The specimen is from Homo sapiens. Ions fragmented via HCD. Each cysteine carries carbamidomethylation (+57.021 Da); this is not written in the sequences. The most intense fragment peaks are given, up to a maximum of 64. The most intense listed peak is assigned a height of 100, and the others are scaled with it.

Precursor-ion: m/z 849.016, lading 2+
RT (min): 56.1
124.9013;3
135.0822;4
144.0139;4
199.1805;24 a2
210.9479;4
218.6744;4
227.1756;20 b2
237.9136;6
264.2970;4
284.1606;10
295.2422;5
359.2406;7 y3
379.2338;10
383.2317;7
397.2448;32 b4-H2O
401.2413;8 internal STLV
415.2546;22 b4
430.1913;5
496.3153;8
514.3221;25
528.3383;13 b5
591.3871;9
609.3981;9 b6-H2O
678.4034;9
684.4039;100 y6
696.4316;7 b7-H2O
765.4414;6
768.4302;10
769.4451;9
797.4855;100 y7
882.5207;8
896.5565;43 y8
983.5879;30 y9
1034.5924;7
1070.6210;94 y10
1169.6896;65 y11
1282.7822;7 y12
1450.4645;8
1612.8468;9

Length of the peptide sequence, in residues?
The peptide is 16 residues long.

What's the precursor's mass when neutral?
From (m/z − 1.00728) × 2 we get 1696.017 Da.

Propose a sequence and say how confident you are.
- IISTLVSSVLPVELAR (near certain)

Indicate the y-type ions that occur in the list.
y3, y6, y7, y8, y9, y10, y11 and y12.

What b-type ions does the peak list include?
b2, b4 and b5.

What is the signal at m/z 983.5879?
Assignment for m/z 983.5879: y9, i.e. the last 9 residues (SVLPVELAR), charge 1+.